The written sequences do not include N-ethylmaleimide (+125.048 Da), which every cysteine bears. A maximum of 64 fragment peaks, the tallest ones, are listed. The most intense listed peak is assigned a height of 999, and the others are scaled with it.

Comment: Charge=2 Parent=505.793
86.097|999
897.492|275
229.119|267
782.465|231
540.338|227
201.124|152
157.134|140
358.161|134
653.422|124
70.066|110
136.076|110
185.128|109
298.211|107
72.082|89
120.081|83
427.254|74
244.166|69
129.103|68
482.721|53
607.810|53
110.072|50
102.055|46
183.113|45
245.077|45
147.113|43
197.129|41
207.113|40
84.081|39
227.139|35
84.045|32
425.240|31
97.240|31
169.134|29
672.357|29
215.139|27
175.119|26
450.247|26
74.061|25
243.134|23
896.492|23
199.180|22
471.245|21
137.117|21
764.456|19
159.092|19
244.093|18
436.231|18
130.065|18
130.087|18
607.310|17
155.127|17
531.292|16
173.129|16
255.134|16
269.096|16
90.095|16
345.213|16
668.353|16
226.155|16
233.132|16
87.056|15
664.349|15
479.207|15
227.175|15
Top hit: IDEILELR[Label:13C(6)15N(4)] - almost certain, 99%
Mods: a heavy SILAC label on R8
Formula: C38[13C]6H77N7[15N]4O15
Matched intensity: 64%
Bonds covered: 7 of 7
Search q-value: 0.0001
Protein: Signal recognition particle subunit SRP68 (Srp68, Q9VSS2)
Location: 235-242
Peak identities: 185.128 y1+; 298.211 y2+; 427.254 y3+; 540.338 y4+; 653.422 y5+; 782.465 y6+; 897.492 y7+; 229.119 b2+; 358.161 b3+; 471.245 b4+; 764.456 y6-H2O+; 201.124 a2+; 199.180 internal IL-CO; 215.139 internal EI-CO; 227.175 internal IL; 243.134 internal EI; 245.077 internal DE; 84.045 Imm-E-H2O; 86.097 Imm-L/I; 102.055 Imm-E

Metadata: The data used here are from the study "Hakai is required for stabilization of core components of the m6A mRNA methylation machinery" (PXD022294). Species of origin: Drosophila melanogaster. Conditions of this sample: strain: S2R+; material: cells; silac mix: Hakai knockdown (heavy) vs lacZ control knockdown (light), forward. Digestion enzyme: trypsin. Acquisition: HCD on Q Exactive Plus.